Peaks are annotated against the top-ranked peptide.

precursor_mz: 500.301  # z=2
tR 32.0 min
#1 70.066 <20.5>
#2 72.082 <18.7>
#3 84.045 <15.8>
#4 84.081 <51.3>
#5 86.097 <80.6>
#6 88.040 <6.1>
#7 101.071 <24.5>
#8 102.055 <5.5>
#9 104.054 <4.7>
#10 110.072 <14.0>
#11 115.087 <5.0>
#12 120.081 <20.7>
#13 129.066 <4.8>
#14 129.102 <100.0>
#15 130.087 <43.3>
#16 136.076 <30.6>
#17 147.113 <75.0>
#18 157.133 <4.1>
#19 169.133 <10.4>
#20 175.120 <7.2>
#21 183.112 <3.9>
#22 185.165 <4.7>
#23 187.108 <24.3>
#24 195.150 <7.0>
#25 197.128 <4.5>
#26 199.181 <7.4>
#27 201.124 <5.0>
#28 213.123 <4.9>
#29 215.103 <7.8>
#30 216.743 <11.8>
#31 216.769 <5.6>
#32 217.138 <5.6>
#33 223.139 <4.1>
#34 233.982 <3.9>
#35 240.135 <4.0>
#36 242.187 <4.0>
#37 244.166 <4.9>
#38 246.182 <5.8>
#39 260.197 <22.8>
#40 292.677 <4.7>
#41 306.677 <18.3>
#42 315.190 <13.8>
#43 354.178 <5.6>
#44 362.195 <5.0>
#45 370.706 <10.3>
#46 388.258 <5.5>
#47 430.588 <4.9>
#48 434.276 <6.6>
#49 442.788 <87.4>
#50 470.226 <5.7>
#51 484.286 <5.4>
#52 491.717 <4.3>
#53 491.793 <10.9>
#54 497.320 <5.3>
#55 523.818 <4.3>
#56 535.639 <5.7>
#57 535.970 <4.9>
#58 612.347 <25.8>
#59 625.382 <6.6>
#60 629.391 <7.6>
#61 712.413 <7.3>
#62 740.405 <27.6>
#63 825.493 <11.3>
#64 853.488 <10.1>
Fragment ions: 147.113 y1, 260.197 y2, 388.258 y3, 442.788 y7++, 215.103 b2, 484.286 b4, 612.347 b5, 306.677 b5++, 740.405 b6, 370.706 b6++, 853.488 b7, 129.102 y1-H2O, 130.087 y1-NH3, 242.187 y2-H2O, 434.276 y7-NH3++, 354.178 b3-NH3, 362.195 b6-NH3++, 88.040 a1, 187.108 a2, 712.413 a6, 825.493 a7, 491.793 parent-NH3++, 497.320 int(VRIQ), 72.082 imm(V), 84.045 imm(Q-NH3), 84.081 imm(K-NH3), 86.097 imm(L/I), 101.071 imm(Q)
Candidates:
* DVRIQQLK	confident, 99%
Mods: none
Elemental formula: C43H78N14O13
Calculated mass: 998.5873 Da
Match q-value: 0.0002
Source protein: Retinitis pigmentosa 9 protein homolog (rp9, P97762)
Location: 146-153
Precursor neutral mass: 998.587 Da
Order taken from the database: R3-I4

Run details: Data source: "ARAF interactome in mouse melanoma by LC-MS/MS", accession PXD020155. The biological source of the sample is Mus musculus. Sample conditions: strain: NRAS-mutated mouse melanoma cells; material: cultured melanoma cells; medium: HAM F-12 with 10% fetal bovine serum; extract: anti-ARAF immunoprecipitation, on-bead tryptic digest. Protease for the digest: trypsin. For these measurements the instrument was Q Exactive HF-X and fragmentation was done by HCD.